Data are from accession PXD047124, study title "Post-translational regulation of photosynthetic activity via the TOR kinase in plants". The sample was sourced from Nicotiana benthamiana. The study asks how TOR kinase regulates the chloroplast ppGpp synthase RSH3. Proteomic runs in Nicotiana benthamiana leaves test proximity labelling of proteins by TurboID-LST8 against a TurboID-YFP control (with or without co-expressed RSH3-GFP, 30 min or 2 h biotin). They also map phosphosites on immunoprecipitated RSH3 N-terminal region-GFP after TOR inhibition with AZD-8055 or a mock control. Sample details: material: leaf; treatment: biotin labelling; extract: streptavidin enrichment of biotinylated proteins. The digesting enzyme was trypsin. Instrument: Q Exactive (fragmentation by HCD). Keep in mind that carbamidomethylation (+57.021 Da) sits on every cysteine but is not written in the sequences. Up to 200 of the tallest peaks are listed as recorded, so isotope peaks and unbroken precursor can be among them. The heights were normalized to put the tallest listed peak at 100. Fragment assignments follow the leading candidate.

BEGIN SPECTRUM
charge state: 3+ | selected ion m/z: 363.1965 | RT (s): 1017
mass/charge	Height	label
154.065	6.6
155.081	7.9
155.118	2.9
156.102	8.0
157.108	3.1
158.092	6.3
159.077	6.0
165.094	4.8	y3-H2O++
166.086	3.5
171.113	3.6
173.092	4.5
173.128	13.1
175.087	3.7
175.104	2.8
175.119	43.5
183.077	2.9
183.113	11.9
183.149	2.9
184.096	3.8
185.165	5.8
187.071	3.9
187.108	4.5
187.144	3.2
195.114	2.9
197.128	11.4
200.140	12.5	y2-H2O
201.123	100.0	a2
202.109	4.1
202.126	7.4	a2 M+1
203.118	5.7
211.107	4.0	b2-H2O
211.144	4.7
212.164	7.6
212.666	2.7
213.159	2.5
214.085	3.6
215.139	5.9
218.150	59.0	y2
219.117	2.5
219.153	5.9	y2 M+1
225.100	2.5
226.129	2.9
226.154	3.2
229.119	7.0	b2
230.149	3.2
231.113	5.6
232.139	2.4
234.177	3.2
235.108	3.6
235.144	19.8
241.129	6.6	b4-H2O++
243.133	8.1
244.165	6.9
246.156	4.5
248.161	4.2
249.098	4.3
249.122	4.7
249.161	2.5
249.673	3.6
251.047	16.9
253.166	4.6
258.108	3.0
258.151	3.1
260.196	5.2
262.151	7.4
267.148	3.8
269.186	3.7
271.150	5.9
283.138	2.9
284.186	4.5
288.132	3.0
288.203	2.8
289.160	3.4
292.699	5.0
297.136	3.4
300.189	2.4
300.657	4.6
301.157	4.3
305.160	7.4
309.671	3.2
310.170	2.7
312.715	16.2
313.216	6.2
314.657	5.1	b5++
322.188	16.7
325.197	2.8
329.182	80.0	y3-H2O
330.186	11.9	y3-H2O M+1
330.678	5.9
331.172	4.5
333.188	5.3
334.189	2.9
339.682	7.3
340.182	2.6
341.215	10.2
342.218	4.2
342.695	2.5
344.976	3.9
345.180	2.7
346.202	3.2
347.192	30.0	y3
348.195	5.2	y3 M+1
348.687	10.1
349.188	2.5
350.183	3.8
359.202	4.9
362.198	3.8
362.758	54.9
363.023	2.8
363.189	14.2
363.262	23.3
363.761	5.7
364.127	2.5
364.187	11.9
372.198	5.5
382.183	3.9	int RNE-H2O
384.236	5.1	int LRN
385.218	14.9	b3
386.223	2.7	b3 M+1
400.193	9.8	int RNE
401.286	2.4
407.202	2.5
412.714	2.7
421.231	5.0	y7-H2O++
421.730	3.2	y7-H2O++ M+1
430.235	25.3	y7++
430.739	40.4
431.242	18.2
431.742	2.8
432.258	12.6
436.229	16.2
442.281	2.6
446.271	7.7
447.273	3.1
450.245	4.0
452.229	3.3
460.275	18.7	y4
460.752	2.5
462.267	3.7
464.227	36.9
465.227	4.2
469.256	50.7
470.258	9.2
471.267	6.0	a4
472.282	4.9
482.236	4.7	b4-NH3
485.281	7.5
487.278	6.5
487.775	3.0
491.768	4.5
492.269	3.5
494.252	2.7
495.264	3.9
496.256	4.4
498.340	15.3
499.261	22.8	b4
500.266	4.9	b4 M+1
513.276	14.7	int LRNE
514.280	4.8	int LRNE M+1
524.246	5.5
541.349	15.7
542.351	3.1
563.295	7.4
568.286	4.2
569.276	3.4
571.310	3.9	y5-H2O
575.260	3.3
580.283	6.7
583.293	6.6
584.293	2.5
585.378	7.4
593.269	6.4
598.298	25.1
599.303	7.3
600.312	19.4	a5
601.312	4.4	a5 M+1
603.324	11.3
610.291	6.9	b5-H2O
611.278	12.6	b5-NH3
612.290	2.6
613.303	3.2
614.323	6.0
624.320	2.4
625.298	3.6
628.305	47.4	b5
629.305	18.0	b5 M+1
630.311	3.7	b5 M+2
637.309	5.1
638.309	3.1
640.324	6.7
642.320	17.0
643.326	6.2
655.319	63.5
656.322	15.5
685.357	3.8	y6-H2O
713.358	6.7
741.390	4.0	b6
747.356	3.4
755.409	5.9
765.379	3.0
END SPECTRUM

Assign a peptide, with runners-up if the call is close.
  DLRNELEAK (prob. 99%)

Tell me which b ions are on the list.
b2, b3, b4, b5 and b6.

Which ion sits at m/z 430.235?
m/z 430.235 corresponds to y7++, i.e. the last 7 residues (RNELEAK), charge 2+.